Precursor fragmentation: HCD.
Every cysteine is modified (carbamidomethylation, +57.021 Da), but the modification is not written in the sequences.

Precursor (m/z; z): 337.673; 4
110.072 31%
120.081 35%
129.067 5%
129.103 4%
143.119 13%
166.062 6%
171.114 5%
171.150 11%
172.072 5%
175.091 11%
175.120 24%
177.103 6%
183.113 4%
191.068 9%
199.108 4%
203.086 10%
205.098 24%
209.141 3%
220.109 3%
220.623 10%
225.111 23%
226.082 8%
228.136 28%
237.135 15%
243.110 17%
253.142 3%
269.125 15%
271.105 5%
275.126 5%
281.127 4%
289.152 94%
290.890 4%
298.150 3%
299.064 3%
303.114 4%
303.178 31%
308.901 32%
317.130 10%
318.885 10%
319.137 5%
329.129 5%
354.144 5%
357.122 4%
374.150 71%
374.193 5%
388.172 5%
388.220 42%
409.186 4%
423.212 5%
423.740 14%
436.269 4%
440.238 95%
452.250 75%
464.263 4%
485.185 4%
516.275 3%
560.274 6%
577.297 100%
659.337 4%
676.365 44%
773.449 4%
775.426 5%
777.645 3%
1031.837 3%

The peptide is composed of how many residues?
It contains 13 residues.

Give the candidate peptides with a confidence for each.
MANGAGAVVHHQR
Probability correct: 0.99

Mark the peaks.
mz,ion
577.297,y4+
440.238,y3+
289.152,y4++
452.250,y8++
374.150,b4+
676.365,y5+
388.220,y6++
110.072,imm. H
303.178,y2+
228.136,int GAV
175.120,y1+
243.110,int ANG
237.135,int VH
423.740,y7++
143.119,int AV-CO
175.091,a2+
220.623,y3++
317.130,b3+
203.086,b2+
560.274,y4-NH3+
129.067,int GA
374.193,int VHH
172.072,int NG
171.114,int AV
423.212,y3-NH3+
275.126,int HH
485.185,b6-NH3+
659.337,y5-NH3+
357.122,b4-NH3+
209.141,int VH-CO
516.275,y10++

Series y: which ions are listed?
y1, y2, y3, y4, y5, y6, y7, y8 and y10.

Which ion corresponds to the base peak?
The ion y4+ accounts for m/z 577.297: the last 4 residues (HHQR), charge 1+.

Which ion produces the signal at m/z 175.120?
The peak at m/z 175.120 comes from y1+, that is, the last residue (R), charge 1+.

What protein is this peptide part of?
Epsin-3 (EPN3, Q9H201), residues 266 to 278.